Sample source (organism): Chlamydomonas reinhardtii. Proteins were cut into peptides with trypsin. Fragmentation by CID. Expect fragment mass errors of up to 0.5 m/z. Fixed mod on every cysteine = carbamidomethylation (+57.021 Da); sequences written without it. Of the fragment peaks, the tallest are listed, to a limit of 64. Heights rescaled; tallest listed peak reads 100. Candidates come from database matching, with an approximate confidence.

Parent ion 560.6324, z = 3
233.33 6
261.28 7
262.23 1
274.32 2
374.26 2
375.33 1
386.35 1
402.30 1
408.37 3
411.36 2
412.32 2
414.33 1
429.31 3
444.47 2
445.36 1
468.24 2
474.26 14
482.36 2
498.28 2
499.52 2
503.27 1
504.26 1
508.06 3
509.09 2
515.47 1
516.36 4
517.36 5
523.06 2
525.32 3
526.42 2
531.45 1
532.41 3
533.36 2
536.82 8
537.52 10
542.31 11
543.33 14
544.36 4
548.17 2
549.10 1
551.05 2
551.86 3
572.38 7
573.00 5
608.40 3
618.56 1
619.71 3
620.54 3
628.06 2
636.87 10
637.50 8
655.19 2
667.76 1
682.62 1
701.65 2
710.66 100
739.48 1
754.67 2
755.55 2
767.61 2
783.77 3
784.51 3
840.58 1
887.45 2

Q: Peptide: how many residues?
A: The peptide is 16 residues long.

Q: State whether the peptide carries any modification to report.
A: None to report.

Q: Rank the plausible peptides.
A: LFFEAGKPGAMEAALK - 99%

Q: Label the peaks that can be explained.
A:
233.33 a2
261.28 b2
408.37 b3
444.47 y9++
474.26 b9++ or y14+++
536.82 y11++
572.38 y12++
608.40 b5
636.87 y13++
710.66 y14++
767.61 b15++

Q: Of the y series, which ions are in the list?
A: y9, y11, y12, y13 and y14.

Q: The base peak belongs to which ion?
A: Ion: y14++. m/z: 710.66. Corresponds to the last 14 residues (FEAGKPGAMEAALK), charge 2+.